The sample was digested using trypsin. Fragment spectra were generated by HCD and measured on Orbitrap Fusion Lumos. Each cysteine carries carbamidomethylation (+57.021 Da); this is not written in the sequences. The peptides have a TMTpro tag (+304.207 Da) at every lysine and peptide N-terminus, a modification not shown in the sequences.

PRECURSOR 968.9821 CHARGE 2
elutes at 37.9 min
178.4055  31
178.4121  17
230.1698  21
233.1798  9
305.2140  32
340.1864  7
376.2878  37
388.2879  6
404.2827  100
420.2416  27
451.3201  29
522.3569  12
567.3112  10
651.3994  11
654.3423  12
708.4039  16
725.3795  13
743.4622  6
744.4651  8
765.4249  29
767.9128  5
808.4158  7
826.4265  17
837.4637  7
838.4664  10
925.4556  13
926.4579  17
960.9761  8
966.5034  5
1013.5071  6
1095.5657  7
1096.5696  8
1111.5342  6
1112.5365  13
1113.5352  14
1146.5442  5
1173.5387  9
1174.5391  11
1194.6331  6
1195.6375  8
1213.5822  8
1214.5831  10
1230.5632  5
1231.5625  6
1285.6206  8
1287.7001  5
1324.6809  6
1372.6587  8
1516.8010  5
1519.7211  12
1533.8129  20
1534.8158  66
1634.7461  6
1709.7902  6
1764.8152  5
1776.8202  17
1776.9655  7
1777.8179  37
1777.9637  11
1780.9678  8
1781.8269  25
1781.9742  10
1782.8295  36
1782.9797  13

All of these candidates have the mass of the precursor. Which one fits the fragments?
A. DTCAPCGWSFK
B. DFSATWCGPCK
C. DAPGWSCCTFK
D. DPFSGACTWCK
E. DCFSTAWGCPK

It is B, DFSATWCGPCK.

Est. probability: 0.99
Peak identities:
305.21,cleaved tag
420.24,b1
451.32,y1
567.31,b2
654.34,b3
708.40,y3
725.38,b4
765.42,y4
808.42,b5-18
826.43,b5
925.46,y5
1111.53,y6